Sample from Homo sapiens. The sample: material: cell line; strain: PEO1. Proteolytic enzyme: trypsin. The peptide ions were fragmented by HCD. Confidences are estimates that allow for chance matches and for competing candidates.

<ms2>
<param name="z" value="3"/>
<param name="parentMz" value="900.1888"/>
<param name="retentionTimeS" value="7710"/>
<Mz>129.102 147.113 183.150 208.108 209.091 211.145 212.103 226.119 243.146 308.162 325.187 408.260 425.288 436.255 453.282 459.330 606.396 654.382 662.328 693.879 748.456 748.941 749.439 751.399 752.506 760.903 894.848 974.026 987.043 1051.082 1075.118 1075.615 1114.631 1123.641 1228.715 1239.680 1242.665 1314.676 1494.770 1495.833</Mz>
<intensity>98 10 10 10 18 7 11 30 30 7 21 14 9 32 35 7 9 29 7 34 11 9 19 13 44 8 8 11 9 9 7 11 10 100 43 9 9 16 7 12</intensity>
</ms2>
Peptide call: KNPLPPSVGVVDKKEETQPPVALKK (90%)
Modified residues: none | Molecular formula: C122H208N32O36 | Calculated mass: 2697.5429 Da | Precursor mass error: +0.6 ppm | Source protein: SERPINE1 mRNA-binding protein 1 (SERBP1, Q8NC51) | Residues: 79-103 | Measured neutral mass: 2697.545 Da
Assigned peaks: y1 = 147.113, y4 = 459.330, y7 = 752.506, y13²⁺ = 748.456, y20²⁺ = 1075.118, y21²⁺ = 1123.641, y23²⁺ = 1228.715, b2 = 243.146, b4 = 453.282, b18²⁺ = 974.026, y1-H2O = 129.102, y21-H2O²⁺ = 1114.631, b2-NH3 = 226.119, b4-NH3 = 436.255, a4 = 425.288, internal PL-CO = 183.150, internal PL = 211.145, internal NP = 212.103, internal NPL = 325.187, internal PPVALK = 606.396, y20²⁺ 13C = 1075.615